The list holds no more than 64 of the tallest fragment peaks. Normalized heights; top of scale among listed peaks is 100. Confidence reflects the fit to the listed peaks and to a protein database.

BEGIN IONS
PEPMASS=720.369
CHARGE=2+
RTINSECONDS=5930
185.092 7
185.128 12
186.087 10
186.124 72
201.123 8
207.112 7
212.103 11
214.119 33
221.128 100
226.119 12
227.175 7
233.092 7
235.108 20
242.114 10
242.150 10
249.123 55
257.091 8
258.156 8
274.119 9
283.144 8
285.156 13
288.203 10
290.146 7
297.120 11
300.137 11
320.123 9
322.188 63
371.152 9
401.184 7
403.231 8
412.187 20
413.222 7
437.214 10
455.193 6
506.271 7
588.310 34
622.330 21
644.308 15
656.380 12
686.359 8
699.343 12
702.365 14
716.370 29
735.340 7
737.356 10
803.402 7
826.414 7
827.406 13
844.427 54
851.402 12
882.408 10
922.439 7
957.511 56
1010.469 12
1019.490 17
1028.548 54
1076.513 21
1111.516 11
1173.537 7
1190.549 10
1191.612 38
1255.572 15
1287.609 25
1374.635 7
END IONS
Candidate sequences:
1. TFYALQQGQLDR [high]
Cleavages seen: 8 of 11
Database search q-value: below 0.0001
Organism: Chlorobaculum tepidum
Assigned peaks: internal AL (185.128), internal QG (186.087), internal YA-CO (207.112), a2 (221.128), internal YA (235.108), internal LQ (242.150), b2 (249.123), y2 (290.146), y3 (403.231), b3 (412.187), y5 (588.310), y6-NH3 (699.343), y6 (716.370), y7-H2O (826.414), y7-NH3 (827.406), y7 (844.427), y8 (957.511), b9-H2O (1019.490), y9 (1028.548), y10 (1191.612)

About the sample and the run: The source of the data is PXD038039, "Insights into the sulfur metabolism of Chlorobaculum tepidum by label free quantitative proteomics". The material is from Chlorobaculum tepidum TLS. Enzyme used for proteolysis: trypsin. Spectra were acquired by HCD fragmentation.